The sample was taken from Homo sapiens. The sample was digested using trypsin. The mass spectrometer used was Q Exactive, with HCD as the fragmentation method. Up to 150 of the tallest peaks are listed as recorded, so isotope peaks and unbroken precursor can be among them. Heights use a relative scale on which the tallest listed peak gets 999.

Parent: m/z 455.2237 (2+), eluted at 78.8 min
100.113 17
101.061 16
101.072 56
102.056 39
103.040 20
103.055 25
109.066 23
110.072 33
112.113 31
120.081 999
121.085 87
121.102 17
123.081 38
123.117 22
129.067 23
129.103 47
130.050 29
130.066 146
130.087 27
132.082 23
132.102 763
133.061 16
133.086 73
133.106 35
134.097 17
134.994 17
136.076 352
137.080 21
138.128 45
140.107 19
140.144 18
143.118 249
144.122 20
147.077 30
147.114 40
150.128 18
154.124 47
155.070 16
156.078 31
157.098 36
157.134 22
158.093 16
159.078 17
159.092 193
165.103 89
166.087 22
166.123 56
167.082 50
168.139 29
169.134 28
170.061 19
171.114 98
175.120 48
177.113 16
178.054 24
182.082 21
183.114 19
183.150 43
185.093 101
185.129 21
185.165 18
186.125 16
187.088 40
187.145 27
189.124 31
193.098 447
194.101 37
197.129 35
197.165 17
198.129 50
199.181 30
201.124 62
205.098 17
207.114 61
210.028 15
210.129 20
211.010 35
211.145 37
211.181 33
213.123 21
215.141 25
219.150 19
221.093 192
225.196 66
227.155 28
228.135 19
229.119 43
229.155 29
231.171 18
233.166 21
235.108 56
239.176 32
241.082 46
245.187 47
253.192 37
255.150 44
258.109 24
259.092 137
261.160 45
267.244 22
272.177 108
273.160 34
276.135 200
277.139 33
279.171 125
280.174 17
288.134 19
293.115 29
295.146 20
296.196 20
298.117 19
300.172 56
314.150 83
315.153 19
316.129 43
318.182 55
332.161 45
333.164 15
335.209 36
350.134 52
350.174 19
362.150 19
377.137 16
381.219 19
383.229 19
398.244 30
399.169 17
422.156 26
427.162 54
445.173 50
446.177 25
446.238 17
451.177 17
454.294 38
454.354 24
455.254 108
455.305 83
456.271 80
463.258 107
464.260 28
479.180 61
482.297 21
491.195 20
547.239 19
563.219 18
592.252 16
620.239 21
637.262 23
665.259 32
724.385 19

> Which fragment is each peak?
132.102 [y1] | 245.187 [y2] | 221.093 [b2] | 350.134 [b3] | 479.180 [b4] | 665.259 [b5] | 193.098 [a2] | 637.262 [a5] | 422.156 [YEE internal] | 427.162 [EEW-H2O internal] | 445.173 [EEW internal] | 102.056 [immonium E] | 136.076 [immonium Y] | 159.092 [immonium W] | 133.106 [y1 M+1] | 137.080 [immonium Y M+1] | 194.101 [a2 M+1] | 446.177 [EEW internal M+1]

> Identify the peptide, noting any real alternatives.
GYEEWLL, probability 0.90

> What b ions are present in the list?
b2, b3, b4 and b5.

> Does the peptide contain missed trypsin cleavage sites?
No missed cleavages.

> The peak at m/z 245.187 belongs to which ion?
The ion y2 accounts for m/z 245.187: the last 2 residues (LL), charge 1+.